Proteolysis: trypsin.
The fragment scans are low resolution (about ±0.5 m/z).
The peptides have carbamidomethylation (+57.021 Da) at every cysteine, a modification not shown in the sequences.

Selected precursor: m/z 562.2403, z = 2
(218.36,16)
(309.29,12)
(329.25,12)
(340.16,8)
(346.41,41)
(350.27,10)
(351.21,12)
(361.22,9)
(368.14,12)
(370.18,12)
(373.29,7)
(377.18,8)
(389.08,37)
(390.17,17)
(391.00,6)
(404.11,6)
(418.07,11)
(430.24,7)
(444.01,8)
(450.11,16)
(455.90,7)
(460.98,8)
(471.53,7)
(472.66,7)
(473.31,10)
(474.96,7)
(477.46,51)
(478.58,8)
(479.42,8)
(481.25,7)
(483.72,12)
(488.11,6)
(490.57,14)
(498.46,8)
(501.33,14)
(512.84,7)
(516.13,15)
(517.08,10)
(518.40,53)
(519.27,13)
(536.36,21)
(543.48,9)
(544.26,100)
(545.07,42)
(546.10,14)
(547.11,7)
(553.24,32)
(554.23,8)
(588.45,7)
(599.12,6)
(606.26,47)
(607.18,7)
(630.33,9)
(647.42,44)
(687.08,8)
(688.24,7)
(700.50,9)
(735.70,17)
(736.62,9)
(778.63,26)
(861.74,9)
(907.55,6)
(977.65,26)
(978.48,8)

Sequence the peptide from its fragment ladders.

The precursor sits at m/z 562.2403 with charge 2+, so the neutral mass is 1122.466 Da.

Starting from water plus a proton (19.018), the y series reads from the C-terminus:
y2 218.36: +199.34 = a gap that fits A + K/Q (order open)
y3 346.41: +128.05 = K/Q
y4 477.46: +131.05 = M
y5 606.26: +128.80 = E
y6 735.70: +129.44 = E
From the final y ion to the full peptide (MH+): 387.77 = an unresolved gap

Reading the b ions from the N-terminus, with a proton (1.007) as the start:
b 389.08: +388.07 = an unresolved gap
b 518.40: +129.32 = E
b 647.42: +129.02 = E
b 778.63: +131.21 = M
b 977.65: +199.02 = a gap that fits A + K/Q (order open)
Delta (MH+ - H2O - last b): 127.81 = K/Q

From b 977.65, y 218.36 and the neutral mass: 71.53 = A

What the steps support is {388.07}EEM(K/Q)A(K/Q); they leave the rest open.

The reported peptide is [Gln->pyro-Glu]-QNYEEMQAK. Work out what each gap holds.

388.07 = [Gln->pyro-Glu]-QNY (calculated 388.138)
The peptide's calculated mass is 1122.465 Da.

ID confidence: 99%
Peak assignments:
218.36  y2
346.41  y3
477.46  y4
606.26  y5
735.70  y6
450.11  y7++
389.08  b3
518.40  b4
647.42  b5
778.63  b6
977.65  b8
588.45  y5-H2O
501.33  b4-NH3
630.33  b5-NH3
361.22  a3
553.24  p-H2O++
478.58  y4 isotope
519.27  b4 isotope
607.18  y5 isotope
736.62  y6 isotope
978.48  b8 isotope